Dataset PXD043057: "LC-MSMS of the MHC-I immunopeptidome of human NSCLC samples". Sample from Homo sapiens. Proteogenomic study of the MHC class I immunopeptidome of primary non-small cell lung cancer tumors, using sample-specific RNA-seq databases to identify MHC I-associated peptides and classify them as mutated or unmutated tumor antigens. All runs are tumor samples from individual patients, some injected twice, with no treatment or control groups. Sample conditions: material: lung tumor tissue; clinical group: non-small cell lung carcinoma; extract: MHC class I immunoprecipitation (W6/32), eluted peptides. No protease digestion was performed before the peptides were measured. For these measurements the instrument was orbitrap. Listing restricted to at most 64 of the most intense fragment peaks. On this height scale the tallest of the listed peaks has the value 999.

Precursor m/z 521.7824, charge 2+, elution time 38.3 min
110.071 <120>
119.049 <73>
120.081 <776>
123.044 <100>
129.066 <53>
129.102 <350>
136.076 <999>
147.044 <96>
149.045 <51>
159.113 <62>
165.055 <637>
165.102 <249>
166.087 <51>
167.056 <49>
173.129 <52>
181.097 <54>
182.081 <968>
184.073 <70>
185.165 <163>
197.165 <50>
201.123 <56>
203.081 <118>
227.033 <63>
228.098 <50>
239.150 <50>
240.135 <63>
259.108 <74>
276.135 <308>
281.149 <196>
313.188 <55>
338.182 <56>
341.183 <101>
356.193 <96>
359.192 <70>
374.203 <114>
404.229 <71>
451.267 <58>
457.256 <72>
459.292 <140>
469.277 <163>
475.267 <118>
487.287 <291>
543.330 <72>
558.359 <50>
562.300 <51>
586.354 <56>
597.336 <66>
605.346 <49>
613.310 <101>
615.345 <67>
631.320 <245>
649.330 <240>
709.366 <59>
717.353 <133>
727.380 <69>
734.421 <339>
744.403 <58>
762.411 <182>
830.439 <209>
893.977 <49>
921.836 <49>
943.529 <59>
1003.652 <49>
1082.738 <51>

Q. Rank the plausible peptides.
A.
- FQKASSIVY	0.99

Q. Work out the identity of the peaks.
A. 182.081 (y1), 281.149 (y2), 276.135 (b2), 404.229 (b3), 475.267 (b4), 562.300 (b5), 649.330 (b6), 762.411 (b7), 259.108 (b2-NH3), 457.256 (b4-H2O), 631.320 (b6-H2O), 744.403 (b7-H2O), 734.421 (a7), 173.129 (int. SI-CO), 201.123 (int. SI), 359.192 (int. ASSI), 374.203 (int. KASS), 120.081 (Imm-F), 136.076 (Imm-Y)

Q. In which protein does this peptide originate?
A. T-cell surface glycoprotein CD4 (CD4, P01730), residues 204 to 212.

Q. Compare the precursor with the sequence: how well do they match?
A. theoretical_mz=521.7820; error=+0.7 ppm.

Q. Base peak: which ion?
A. The peak at m/z 136.076 comes from Imm-Y, that is, the immonium ion of tyrosine.

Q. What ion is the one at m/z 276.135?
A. Ion: b2. m/z: 276.135. Corresponds to the first 2 residues (FQ), charge 1+.